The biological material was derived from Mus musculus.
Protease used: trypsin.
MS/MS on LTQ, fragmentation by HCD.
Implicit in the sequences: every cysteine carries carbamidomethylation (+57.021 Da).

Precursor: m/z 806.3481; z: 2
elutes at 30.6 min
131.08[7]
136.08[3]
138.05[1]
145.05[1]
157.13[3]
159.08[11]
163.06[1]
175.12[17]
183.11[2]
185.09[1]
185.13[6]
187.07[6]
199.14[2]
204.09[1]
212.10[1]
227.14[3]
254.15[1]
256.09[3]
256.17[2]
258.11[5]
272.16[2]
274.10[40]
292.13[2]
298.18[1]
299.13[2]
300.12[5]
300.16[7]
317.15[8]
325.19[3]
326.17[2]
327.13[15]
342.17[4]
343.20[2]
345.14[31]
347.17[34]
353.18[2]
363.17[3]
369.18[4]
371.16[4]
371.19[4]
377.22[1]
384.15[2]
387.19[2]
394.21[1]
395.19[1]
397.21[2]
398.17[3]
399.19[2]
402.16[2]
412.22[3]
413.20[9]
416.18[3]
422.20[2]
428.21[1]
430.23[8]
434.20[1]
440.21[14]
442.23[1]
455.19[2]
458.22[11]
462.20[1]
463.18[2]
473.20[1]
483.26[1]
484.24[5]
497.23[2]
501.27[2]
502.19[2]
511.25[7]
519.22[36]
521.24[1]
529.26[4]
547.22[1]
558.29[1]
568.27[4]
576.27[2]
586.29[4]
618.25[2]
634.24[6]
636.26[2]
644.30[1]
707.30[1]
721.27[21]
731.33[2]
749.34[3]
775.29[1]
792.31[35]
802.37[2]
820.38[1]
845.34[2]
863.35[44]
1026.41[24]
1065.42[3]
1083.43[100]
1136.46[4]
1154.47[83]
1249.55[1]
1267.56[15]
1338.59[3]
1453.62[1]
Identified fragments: 1083.43 y(11), 1154.47 y(12), 863.35 y(9), 274.10 b(3), 519.22 y(5), 792.31 y(8), 347.17 y(3), 345.14 b(4), 1026.41 y(10), 721.27 y(7), 175.12 y(1), 1267.56 y(13), 327.13 b(4)-H2O, 440.21 b(5)-H2O, 159.08 b(2), 458.22 b(5), 430.23 a(5), 317.15 a(4), 511.25 b(6)-H2O, 131.08 a(2), 300.16 int(DAL), 185.13 int(AL), 187.07 int(AD), 634.24 y(6), 258.11 int(ADA), 1136.46 y(12)-H2O, 586.29 b(7), 529.26 b(6), 568.27 b(7)-H2O, 371.19 int(ADAL), 1065.42 y(11)-H2O, 256.09 b(3)-H2O, 136.08 imm(Y), 157.13 int(AL-CO), 363.17 int(AGYA), 1338.59 y(14), 749.34 b(8), 256.17 int(ALA), 501.27 a(6), 845.34 y(9)-H2O, 802.37 b(9)-H2O, 731.33 b(8)-H2O, 292.13 int(AGY), 502.19 y(5)-NH3, 1453.62 y(15), 820.38 b(9), 558.29 a(7), 775.29 y(8)-NH3, 462.20 y(4), 1249.55 y(13)-H2O
Call: SADALAGYAASDGDGDR
Match probability: 0.99
Could also be: none in contention
Elemental formula: C64H98N20O29
Theoretical neutral mass: 1610.6809 Da
Precursor mass error: +0.5 ppm
Matched intensity: 86%
Cleavages seen: 14 of 16
Organism: Mus musculus
Measured neutral mass: 1610.682 Da
Order taken from the database: S1-A2, G15-D16